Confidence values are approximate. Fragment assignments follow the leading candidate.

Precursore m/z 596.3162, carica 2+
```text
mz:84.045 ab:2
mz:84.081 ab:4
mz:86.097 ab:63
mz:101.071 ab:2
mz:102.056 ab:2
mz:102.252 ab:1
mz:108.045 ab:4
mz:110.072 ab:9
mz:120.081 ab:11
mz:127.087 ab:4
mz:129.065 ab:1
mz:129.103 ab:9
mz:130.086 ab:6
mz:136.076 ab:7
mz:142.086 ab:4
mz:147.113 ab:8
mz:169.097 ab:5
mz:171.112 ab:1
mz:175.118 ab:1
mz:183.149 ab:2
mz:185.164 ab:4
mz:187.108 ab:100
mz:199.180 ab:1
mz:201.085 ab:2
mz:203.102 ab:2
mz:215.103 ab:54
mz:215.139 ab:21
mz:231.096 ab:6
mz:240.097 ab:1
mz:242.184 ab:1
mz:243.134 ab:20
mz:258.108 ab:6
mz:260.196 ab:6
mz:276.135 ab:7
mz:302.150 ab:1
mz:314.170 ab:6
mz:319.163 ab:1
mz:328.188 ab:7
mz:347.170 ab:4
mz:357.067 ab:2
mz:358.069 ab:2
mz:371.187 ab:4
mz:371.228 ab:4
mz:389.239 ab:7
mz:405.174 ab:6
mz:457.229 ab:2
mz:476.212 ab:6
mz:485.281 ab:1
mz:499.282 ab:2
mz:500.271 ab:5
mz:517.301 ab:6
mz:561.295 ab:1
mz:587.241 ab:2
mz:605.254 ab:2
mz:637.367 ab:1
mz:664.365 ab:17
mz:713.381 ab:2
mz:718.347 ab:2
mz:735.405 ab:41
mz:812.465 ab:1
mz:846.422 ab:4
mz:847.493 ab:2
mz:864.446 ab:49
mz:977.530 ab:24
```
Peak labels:
147.113 y1+ +K
260.196 y2+ +L
389.239 y3+ +E
517.301 y4+ +Q
664.365 y5+ +F
735.405 y6+ +A
864.446 y7+ +E
977.530 y8+ +I
215.103 b2+ +DV
328.188 b3+ +I
457.229 b4+ +E
129.103 y1-H2O+
130.086 y1-NH3+
242.184 y2-H2O+
371.228 y3-H2O+
499.282 y4-H2O+
500.271 y4-NH3+
187.108 a2+
201.085 int EA
215.139 int IE-CO
240.097 int QE-H2O
243.134 int IE
258.108 int QE
276.135 int FQ
314.170 int IEA
347.170 int AFQ
405.174 int FQE
476.212 int EAFQ
84.045 E-H2O immonium
84.081 K-NH3 immonium
86.097 L/I immonium
101.071 Q immonium
102.056 E immonium
120.081 F immonium
Sequences that fit:
- DVIEAFQELK - 99%
Formula: C54H86N12O18; Calculated monoisotopic mass: 1190.6183 Da; Precursor mass error: -0.4 ppm; Share of listed intensity explained: 86%; Bonds covered: 8 of 9; Source protein: non-reducing end alpha-L-arabinofuranosidase (BJF96_g8232, A0A2J8BUM0); Precursor neutral mass: 1190.618 Da

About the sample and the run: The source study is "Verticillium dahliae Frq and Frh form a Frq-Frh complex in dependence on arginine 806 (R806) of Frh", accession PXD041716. Sample species: Verticillium dahliae JR2. Conditions of this sample: strain: JR2; material: mycelium; medium: simulated xylem medium; time: 2 days; extract: GFP pull-down eluate. Protease used: trypsin. Measurements were performed with Q Exactive HF as the instrument. Peaks come from MaxQuant's processed lists, in which most multiply charged fragments are given as 1+.